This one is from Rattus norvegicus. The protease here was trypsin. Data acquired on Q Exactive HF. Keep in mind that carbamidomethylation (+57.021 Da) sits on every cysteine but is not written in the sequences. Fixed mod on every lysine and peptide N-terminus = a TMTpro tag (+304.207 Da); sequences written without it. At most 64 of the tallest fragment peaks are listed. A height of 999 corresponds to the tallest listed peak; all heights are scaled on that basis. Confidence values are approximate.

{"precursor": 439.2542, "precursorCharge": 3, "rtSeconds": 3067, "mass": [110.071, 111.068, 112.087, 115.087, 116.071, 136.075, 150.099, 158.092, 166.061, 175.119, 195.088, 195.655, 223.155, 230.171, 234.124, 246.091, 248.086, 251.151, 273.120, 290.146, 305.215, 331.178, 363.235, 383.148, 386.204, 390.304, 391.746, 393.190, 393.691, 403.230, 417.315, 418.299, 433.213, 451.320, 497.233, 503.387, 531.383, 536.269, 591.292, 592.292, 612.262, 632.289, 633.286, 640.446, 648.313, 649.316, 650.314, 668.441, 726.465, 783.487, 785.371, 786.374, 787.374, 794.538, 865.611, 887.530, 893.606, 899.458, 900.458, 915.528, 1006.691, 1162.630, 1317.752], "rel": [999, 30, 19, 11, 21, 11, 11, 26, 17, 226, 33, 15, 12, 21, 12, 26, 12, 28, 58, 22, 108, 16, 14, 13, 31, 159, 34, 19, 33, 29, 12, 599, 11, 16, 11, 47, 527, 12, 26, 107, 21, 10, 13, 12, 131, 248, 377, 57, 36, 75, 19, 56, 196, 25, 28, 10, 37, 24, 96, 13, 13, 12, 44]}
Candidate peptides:
1. ILHGGMIDR (confidence 99%)
Modifications: only the fixed ones
Formula: C51[13C]7H99N15[15N]2O15S
Theoretical neutral mass: 1314.7403 Da
Precursor error: +0.4 ppm
Bonds covered: 8 of 8
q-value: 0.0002
From protein: Protein associated with LIN7 2, MAGUK p55 family member (Pals2, B5DFE0)
Protein's organism: Rattus norvegicus
Order not shown by the fragments: none
Peak labels:
- y1, 175.119
- y2, 290.146
- y3, 403.230
- y5, 591.292
- y6, 648.313
- y7, 785.371
- y7 2+, 393.190
- b1, 418.299
- b2, 531.383
- b3, 668.441
- b4 2+, 363.235
- b5 2+, 391.746
- y1-NH3, 158.092
- y2-NH3, 273.120
- y3-NH3, 386.204
- a1, 390.304
- a2, 503.387
- a3, 640.446
- int. HG, 195.088
- int. LH-CO, 223.155
- int. GGM, 246.091
- int. LH, 251.151
- int. HGGM, 383.148
- imm(H), 110.071
- imm(R-NH3), 112.087
- cleaved tag, 305.215